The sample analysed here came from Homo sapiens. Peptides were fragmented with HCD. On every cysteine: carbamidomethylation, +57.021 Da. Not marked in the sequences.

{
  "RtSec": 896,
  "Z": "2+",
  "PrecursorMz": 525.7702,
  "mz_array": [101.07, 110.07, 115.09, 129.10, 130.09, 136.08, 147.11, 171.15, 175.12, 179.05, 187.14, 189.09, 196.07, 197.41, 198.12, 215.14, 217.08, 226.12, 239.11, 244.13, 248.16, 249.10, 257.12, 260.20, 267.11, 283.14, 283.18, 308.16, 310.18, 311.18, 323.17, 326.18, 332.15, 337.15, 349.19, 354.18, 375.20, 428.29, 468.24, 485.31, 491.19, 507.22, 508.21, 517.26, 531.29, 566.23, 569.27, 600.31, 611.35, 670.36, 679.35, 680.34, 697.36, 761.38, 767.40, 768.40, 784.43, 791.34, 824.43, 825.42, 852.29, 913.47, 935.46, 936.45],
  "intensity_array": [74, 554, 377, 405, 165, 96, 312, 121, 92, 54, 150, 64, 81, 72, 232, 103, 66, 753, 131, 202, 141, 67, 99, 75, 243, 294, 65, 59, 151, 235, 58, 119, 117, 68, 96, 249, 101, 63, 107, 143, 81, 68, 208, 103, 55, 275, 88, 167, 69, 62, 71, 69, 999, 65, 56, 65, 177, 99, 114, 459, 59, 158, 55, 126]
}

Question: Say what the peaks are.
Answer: y1 147.11, y4 375.20, y6 600.31, y7 697.36, y7++ 349.19, y8 768.40, y9 825.42, b2 226.12, b3 283.14, b4 354.18, y1-H2O 129.10, y1-NH3 130.09, y2-NH3 244.13, y7-NH3 680.34, y10-NH3 936.45, b4-NH3 337.15, a2 198.12, a4 326.18, prec-NH3++ 517.26, int. QGA 257.12, int. PPQ 323.17, immonium Q 101.07

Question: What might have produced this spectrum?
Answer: PQGAPPQGGNK
Chance of being right: 0.99

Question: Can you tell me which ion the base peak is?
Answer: mz=697.36; ion=y7; description=the last 7 residues (PPQGGNK), charge 1+